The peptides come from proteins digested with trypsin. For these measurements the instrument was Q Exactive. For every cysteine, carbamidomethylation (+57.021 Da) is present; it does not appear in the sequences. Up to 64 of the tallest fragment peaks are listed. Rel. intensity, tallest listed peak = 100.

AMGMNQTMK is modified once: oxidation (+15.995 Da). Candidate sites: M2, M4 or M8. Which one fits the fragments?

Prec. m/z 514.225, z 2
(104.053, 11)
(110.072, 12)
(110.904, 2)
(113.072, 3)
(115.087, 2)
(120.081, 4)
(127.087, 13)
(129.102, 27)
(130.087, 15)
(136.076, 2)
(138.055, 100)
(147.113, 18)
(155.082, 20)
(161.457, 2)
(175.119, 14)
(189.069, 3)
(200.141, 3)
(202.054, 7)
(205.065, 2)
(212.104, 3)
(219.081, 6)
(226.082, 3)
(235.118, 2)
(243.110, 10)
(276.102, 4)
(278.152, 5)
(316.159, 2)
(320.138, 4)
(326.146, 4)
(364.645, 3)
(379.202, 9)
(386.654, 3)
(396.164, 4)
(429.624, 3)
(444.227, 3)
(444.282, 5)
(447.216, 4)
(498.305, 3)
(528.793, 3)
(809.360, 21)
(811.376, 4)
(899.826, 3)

M2, not M4, is consistent with b2 at 219.081, b3 at 276.102 and y7 at 809.360. The modification must be on M2, not on M8, to fit b2 at 219.081, y3 at 379.202 and y7 at 809.360. M2 bears the modification, and the peptide is AM[Oxidation]GMNQTMK.

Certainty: confident
Annotated peaks:
m/z 147.11: y1
m/z 278.15: y2
m/z 379.20: y3
m/z 809.36: y7
m/z 219.08: b2
m/z 276.10: b3
m/z 129.10: y1-H2O
m/z 130.09: y1-NH3
m/z 155.08: b2-CH4SO
m/z 212.10: b3-CH4SO
m/z 104.05: M immonium